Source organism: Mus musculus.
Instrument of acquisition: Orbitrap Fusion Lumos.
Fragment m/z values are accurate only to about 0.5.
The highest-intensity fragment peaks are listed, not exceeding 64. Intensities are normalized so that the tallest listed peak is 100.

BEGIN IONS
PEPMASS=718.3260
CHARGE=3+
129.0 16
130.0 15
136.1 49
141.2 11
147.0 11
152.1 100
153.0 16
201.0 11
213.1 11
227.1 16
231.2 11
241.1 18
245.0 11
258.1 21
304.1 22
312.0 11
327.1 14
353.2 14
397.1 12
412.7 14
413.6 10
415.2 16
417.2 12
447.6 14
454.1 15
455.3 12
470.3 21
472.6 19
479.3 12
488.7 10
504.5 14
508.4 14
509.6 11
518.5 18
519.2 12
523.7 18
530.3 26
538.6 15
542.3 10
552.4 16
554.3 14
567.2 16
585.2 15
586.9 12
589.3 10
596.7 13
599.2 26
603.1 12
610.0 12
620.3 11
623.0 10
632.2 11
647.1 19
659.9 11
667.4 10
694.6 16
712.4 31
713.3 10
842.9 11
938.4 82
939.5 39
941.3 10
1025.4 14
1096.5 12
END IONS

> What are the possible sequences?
{"ETASTLVQEASPELS(ph)PEER": "99%"}

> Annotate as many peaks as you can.
b2-H2O 213.1, b2 231.2, y2 304.1, y3-H2O 415.2, y4 530.3, y8-H3PO4 938.4

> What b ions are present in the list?
b2.

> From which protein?
Cholesin (Chlsn, Q9CXL3), residues 38 to 56.